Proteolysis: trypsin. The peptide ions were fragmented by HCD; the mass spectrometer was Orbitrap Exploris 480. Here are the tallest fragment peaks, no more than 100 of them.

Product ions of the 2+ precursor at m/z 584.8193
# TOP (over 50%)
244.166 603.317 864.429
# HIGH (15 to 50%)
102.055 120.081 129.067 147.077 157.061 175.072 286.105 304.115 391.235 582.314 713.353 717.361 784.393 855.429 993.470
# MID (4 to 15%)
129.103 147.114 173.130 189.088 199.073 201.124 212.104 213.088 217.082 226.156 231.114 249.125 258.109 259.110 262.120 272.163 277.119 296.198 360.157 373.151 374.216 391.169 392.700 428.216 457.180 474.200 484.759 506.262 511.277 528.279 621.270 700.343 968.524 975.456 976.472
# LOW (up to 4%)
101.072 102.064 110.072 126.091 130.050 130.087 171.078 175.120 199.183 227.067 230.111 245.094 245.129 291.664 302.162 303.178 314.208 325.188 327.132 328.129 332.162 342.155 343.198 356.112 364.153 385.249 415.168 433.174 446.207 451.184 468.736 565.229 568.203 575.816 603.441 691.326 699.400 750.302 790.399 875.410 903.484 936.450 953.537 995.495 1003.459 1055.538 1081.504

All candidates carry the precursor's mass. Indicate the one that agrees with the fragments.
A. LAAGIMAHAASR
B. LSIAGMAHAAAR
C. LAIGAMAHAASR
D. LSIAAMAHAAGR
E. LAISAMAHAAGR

D, that is, LSIAAMAHAAGR.

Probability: 0.99
Assignments:
  175.12 y1
  303.18 y3
  374.22 y4
  511.28 y5
  582.31 y6
  291.66 y6(2+)
  713.35 y7
  784.39 y8
  392.70 y8(2+)
  855.43 y9
  428.22 y9(2+)
  968.52 y10
  484.76 y10(2+)
  1055.54 y11
  528.28 y11(2+)
  201.12 b2
  314.21 b3
  385.25 b4
  296.20 b3-18
  173.13 a2
  575.82 prec-18(2+)
  110.07 immonium H
Another precursor seems to contribute: SSEFNPDFPK/2 at m/z 584.27, with y1 147.11, b2 175.07, y2 244.17, b3 304.12, y3 391.24, b4 451.18, y4 506.26, b5 565.23, y5 603.32, y6 717.36, y7 864.43, y8 993.47